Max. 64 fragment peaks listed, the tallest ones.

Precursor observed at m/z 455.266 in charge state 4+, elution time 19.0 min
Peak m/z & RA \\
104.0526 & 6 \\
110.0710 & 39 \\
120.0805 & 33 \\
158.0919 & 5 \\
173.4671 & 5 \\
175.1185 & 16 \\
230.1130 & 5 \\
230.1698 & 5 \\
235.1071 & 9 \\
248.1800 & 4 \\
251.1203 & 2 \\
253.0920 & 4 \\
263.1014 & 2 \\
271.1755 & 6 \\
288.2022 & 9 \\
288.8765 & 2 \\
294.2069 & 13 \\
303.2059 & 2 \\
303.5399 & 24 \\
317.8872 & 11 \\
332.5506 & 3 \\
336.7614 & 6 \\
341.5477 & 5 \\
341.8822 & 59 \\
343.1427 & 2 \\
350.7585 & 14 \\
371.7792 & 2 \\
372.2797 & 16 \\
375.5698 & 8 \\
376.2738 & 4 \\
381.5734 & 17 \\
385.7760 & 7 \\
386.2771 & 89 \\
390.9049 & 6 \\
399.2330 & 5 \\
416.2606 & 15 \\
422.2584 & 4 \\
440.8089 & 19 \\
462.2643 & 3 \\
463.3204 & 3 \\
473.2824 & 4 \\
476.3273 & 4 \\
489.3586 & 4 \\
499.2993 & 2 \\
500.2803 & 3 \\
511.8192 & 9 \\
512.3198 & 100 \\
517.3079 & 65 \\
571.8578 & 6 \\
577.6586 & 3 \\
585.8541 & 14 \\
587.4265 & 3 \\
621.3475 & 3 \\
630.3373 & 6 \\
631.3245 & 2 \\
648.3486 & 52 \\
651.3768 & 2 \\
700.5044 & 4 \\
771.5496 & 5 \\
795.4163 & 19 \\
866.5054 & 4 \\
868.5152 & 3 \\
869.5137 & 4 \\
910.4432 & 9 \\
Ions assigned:
512.3198  b5++
386.2771  b3++
517.3079  y4
341.8822  b5+++
648.3486  y5
110.0710  immonium H
120.0805  immonium F
303.5399  b4+++
795.4163  y6
175.1185  y1
416.2606  y3
585.8541  b6++
350.7585  b2++
910.4432  y7
288.2022  y2
235.1071  DF-CO internal
271.1755  y2-NH3
630.3373  y5-H2O
390.9049  b6+++
104.0526  immonium M
230.1698  intact tag
230.1130  TQ internal
399.2330  y3-NH3
771.5496  b3
158.0919  y1-NH3
700.5044  b2
253.0920  HD internal
500.2803  y4-NH3
587.4265  b1
499.2993  y4-H2O
263.1014  DF internal
651.3768  b7++
631.3245  y5-NH3
Top hit: (tmt)-K(tmt)LAHDFMTQIR (prob. 0.99)
Modifications: a TMT 6/10/11-plex tag on the N-terminus and a TMT 6/10/11-plex tag on K1; Calculated monoisotopic mass: 1817.0388 Da; Precursor neutral mass: 1817.035 Da; Residues whose order the peaks leave open: none

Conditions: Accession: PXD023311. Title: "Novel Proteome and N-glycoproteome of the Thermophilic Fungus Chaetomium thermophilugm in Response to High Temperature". The sample was sourced from Thermochaetoides thermophila. The peptides come from proteins digested with trypsin. MS instrument: Q Exactive Plus | fragmentation: HCD.